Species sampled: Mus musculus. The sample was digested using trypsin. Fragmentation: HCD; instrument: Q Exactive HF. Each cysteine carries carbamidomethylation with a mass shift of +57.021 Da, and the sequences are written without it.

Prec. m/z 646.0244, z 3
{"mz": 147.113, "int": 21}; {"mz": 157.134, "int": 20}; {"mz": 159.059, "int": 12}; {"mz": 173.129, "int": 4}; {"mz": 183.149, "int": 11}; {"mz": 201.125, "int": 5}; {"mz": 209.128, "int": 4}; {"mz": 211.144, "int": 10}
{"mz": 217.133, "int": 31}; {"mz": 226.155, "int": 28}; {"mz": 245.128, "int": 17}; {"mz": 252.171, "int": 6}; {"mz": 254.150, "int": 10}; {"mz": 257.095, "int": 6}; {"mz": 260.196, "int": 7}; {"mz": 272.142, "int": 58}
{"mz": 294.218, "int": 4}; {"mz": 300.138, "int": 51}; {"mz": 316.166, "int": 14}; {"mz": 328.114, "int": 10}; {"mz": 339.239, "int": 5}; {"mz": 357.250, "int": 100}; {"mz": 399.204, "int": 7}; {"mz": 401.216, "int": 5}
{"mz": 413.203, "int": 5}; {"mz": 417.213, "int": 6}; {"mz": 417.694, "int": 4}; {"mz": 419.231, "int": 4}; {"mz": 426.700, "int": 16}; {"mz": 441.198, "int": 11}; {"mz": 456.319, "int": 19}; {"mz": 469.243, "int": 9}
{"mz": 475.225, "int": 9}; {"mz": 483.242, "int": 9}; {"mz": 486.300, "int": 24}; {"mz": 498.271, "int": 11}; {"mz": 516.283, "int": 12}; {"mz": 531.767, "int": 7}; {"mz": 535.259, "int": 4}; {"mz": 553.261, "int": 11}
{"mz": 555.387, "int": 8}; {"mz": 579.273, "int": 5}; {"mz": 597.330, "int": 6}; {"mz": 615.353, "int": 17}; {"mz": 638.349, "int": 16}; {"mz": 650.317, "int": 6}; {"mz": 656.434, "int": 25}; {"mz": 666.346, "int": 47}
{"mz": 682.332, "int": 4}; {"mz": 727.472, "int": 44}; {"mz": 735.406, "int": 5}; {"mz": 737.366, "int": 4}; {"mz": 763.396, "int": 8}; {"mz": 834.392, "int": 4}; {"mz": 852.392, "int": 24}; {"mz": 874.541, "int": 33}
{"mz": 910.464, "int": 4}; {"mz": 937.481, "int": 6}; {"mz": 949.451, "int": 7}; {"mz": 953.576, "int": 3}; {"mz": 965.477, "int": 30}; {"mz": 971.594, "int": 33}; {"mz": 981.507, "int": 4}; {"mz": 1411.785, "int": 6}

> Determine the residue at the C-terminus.
Lysine [K].

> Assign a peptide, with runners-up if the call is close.
  [Delta:H(2)C(2)]-ICPKPDDLPFATVVPLK	85%

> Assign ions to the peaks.
y1 = 147.11, internal TV-CO = 173.13, internal LP-CO = 183.15, internal TV = 201.13, internal LP = 211.14, internal PF-CO = 217.13, internal PK = 226.16, internal PF = 245.13, y2 = 260.20, a2 = 272.14, b2 = 300.14, internal PFA = 316.17, internal PDD = 328.11, y3-H2O = 339.24, y3 = 357.25, internal PFAT = 417.21, b7-H2O++ = 417.69, internal FATV = 419.23, b7++ = 426.70, internal PDDL = 441.20, y4 = 456.32, b8++ = 483.24, y9++ = 486.30, internal PFATV = 516.28, b9++ = 531.77, internal PKPDD = 553.26, y5 = 555.39, internal PFATVV = 615.35, y6 = 656.43, internal PKPDDL = 666.35, y7 = 727.47, b6 = 737.37, b7 = 852.39, y8 = 874.54, a8 = 937.48, y9-H2O = 953.58, b8 = 965.48, y9 = 971.59, y13 = 1411.79